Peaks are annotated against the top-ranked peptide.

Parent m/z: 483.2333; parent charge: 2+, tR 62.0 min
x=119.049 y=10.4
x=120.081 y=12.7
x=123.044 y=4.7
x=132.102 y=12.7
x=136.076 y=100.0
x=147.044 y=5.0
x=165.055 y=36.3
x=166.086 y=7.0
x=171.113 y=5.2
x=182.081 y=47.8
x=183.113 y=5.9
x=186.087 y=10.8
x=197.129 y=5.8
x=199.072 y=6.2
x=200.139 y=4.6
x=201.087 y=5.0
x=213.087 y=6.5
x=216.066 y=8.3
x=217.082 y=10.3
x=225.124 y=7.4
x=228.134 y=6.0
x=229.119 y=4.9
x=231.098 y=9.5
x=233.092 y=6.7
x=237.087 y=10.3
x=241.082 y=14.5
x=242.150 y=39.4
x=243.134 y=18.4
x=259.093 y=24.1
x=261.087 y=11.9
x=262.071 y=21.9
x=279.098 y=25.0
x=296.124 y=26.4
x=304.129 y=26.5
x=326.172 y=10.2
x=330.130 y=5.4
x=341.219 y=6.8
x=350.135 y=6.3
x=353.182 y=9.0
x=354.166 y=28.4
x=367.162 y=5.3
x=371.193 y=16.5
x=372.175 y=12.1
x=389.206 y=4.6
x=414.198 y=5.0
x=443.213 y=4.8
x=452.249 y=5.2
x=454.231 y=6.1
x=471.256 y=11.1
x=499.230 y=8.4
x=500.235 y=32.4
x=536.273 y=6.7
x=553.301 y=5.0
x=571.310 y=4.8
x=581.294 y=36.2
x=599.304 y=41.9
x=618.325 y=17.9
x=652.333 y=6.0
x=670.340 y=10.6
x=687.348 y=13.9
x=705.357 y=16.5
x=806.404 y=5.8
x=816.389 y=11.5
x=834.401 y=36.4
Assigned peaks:
182.08,y1 +Y
296.12,y2 +N
367.16,y3 +A
259.09,b2 +EE
372.18,b3 +L
500.24,b4 +Q
599.30,b5 +V
670.34,b6 +A
279.10,y2-17
350.14,y3-17
241.08,b2-18
354.17,b3-18
581.29,b5-18
652.33,b6-18
231.10,a2
571.31,a5
171.11,internal VA
186.09,internal AN
200.14,internal QV-28
225.12,internal EL-18
228.13,internal QV
242.15,internal LQ
243.13,internal EL
341.22,internal LQV
353.18,internal ELQ-18
371.19,internal ELQ
136.08,imm(Y)
Rank 1: EELQVANY
Match confidence: 99%
Modifications: none; Precursor mass error: +1.9 ppm; Explained intensity: 59%; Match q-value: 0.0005; Source protein: Prolyl 4-hydroxylase subunit alpha-1 (P4HA1, P13674); Residues: 413-420; Taxon: Homo sapiens; Order taken from the database: none

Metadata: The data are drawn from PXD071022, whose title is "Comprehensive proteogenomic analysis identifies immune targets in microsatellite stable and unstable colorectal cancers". The sample was obtained from Homo sapiens. The peptides were not produced by a protease digestion step. Measurements were performed with Orbitrap Ascend as the instrument.